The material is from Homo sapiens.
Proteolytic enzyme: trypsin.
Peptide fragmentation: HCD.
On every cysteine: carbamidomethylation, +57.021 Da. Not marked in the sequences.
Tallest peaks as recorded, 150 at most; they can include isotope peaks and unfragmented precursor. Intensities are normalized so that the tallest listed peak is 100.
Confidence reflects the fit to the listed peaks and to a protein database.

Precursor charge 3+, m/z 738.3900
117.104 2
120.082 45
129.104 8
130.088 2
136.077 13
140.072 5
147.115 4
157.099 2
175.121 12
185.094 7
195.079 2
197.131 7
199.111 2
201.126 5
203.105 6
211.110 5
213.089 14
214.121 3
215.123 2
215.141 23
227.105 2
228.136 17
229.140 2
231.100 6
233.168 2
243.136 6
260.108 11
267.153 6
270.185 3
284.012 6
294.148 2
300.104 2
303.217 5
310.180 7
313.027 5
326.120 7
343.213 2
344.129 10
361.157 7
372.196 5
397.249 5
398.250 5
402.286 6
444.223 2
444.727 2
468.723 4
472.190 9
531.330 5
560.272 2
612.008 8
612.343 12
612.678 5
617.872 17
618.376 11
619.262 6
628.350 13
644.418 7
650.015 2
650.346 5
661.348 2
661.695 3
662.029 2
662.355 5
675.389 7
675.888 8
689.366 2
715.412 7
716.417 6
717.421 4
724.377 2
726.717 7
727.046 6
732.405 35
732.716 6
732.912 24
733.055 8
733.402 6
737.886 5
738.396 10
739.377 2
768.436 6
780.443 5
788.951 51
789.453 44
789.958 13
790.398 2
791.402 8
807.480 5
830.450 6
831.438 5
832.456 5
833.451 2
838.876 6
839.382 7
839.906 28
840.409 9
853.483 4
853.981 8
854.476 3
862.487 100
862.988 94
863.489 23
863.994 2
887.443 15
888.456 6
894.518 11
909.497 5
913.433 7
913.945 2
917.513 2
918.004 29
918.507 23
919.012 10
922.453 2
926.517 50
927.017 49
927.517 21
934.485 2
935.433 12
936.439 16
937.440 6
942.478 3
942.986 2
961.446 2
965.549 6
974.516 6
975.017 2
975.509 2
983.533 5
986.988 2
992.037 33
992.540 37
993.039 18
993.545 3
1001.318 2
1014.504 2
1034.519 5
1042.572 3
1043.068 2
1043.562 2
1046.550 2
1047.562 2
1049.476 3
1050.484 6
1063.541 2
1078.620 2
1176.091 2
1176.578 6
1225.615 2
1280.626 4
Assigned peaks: [(175.12, "y1 +R"), (402.29, "y3 +KV"), (531.33, "y4 +E"), (644.42, "y5 +L"), (807.48, "y6 +Y"), (894.52, "y7 +S"), (965.55, "y8 +A"), (617.87, "y10 2+ +RL"), (675.39, "y11 2+ +D"), (732.41, "y12 2+ +N"), (788.95, "y13 2+ +L"), (862.49, "y14 2+ +F"), (926.52, "y15 2+ +Q"), (992.04, "y16 2+ +M"), (661.70, "y16 3+"), (231.10, "b2 +ET"), (780.44, "y13-NH3 2+"), (853.48, "y14-H2O 2+"), (853.98, "y14-NH3 2+"), (917.51, "y15-H2O 2+"), (918.00, "y15-NH3 2+"), (983.53, "y16-NH3 2+"), (213.09, "b2-H2O"), (344.13, "b3-H2O"), (472.19, "b4-H2O"), (619.26, "b5-H2O"), (203.11, "a2"), (732.72, "parent-NH3 3+"), (738.40, "parent 3+"), (215.14, "internal-LE-CO"), (228.14, "internal-LN"), (243.14, "internal-LE"), (260.11, "internal-MQ"), (361.16, "internal-TMQ"), (120.08, "imm. F"), (136.08, "imm. Y"), (229.14, "internal-LN isotope"), (618.38, "y10 2+ isotope"), (662.03, "y16 3+ isotope"), (675.89, "y11 2+ isotope"), (732.91, "y12 2+ isotope"), (733.06, "parent-NH3 3+ isotope"), (789.45, "y13 2+ isotope"), (789.96, "y13 2+ 2nd isotope"), (854.48, "y14-NH3 2+ isotope"), (862.99, "y14 2+ isotope"), (863.49, "y14 2+ 2nd isotope"), (863.99, "y14 2+ 3rd isotope"), (918.51, "y15-NH3 2+ isotope"), (919.01, "y15-NH3 2+ 2nd isotope"), (927.02, "y15 2+ isotope"), (927.52, "y15 2+ 2nd isotope"), (992.54, "y16 2+ isotope"), (993.04, "y16 2+ 2nd isotope"), (993.55, "y16 2+ 3rd isotope")]
Possible peptides: {"ETMQFLNDRLASYLEKVR": "99%"}
Modifications: none
Calculated monoisotopic mass: 2212.1310 Da
Error: +7.7 ppm
Explained intensity: 68%
Backbone bonds with an ion: 14 of 17
Measured neutral mass: 2212.148 Da